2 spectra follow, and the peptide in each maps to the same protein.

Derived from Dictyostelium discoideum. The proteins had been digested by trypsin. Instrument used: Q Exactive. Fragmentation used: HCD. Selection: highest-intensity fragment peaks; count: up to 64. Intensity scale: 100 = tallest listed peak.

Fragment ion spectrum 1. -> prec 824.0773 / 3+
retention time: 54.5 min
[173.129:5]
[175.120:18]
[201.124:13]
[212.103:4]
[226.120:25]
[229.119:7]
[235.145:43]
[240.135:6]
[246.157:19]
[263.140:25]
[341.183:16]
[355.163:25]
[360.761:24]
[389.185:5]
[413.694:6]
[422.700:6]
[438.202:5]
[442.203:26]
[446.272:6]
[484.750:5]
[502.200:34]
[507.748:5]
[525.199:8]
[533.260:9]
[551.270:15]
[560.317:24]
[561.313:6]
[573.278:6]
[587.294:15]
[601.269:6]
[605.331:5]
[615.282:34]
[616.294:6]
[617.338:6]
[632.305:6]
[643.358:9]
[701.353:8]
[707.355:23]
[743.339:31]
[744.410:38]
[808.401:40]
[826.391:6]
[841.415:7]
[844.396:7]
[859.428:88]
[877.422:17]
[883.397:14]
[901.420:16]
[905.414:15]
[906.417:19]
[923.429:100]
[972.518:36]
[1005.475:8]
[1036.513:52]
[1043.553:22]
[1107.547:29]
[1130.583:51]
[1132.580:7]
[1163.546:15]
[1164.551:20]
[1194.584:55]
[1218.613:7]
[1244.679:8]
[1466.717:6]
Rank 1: VYPQEM[Oxidation]IQTGISAIDTM[Oxidation]NSIAR
Probability: 99%
Annotated peaks: 175.120 y1, 246.157 y2, 446.272 y4, 560.317 y5, 707.355 y6, 808.401 y7, 923.429 y8, 1036.513 y9, 1107.547 y10, 1194.584 y11, 263.140 b2, 877.422 b7, 1005.475 b8, 1163.546 b10, 643.358 y6-CH4SO, 859.428 y8-CH4SO, 905.414 y8-H2O, 972.518 y9-CH4SO, 1043.553 y10-CH4SO, 1130.583 y11-CH4SO, 235.145 a2, 355.163 int PQE, 389.185 int YPQ, 502.200 int PQEM[Oxidation], 615.282 int PQEM[Oxidation]I, 743.339 int PQEM[Oxidation]IQ, 1164.551 b10 13C

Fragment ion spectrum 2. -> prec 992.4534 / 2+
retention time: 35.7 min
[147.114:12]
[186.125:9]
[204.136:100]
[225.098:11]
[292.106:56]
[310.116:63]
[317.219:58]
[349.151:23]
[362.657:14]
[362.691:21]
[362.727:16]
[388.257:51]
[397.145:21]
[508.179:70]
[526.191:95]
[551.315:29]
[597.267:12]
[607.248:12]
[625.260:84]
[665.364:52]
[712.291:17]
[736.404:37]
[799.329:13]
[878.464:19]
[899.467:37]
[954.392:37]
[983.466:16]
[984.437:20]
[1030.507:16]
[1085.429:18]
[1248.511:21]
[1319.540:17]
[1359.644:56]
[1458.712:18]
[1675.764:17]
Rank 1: GDHSEVSNQMYANYAIGK
Probability: 99%
Annotated peaks: 147.114 y1, 204.136 y2, 317.219 y3, 388.257 y4, 551.315 y5, 665.364 y6, 736.404 y7, 899.467 y8, 1030.507 y9, 1359.644 y12, 1458.712 y13, 310.116 b3, 397.145 b4, 526.191 b5, 625.260 b6, 712.291 b7, 954.392 b9, 1085.429 b10, 1248.511 b11, 1319.540 b12, 186.125 y2-H2O, 292.106 b3-H2O, 508.179 b5-H2O, 607.248 b6-H2O, 597.267 a6, 225.098 int HS, 349.151 int YAN

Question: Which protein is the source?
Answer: V-type proton ATPase subunit B (vatB, Q76NU1).

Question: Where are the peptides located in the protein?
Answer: VYPQEMIQTGISAIDTMNSIAR (140-161), GDHSEVSNQMYANYAIGK (390-407).

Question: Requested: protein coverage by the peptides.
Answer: Residue count: 40 covered of 493 total (8%).